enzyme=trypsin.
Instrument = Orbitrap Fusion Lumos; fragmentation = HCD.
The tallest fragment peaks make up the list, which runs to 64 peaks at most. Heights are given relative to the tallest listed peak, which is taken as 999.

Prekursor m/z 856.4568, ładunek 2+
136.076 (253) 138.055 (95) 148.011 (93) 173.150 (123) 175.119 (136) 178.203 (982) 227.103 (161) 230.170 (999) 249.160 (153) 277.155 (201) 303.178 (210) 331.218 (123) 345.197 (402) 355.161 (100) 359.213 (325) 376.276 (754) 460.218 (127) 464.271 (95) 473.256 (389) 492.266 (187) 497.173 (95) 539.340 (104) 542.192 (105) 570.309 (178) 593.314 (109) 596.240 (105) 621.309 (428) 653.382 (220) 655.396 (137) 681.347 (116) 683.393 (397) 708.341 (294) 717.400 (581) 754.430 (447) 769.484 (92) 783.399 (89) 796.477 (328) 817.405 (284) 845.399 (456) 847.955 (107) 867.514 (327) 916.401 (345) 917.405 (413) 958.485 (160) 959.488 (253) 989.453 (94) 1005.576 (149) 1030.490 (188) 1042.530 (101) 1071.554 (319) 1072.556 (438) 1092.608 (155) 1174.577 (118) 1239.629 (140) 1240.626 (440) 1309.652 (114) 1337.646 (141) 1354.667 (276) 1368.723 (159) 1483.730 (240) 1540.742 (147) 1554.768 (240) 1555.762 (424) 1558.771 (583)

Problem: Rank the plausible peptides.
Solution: [+229.1629]-DFESHITNYK[+229.1629]
ID confidence: almost certain, 99%

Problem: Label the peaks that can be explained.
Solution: whole tag = 230.17, y1 = 376.28, b5 = 845.40, y4 = 754.43, b3 = 621.31, b1 = 345.20, y5 = 867.51, b4 = 708.34, a5 = 817.41, imm(Y) = 136.08, y3 = 653.38, b2 = 492.27, b6 = 958.49, a3 = 593.31, y2 = 539.34, a2 = 464.27

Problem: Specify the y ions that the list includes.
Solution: y1, y2, y3, y4 and y5.

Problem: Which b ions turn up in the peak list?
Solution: b1, b2, b3, b4, b5 and b6.

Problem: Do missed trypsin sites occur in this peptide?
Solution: None present.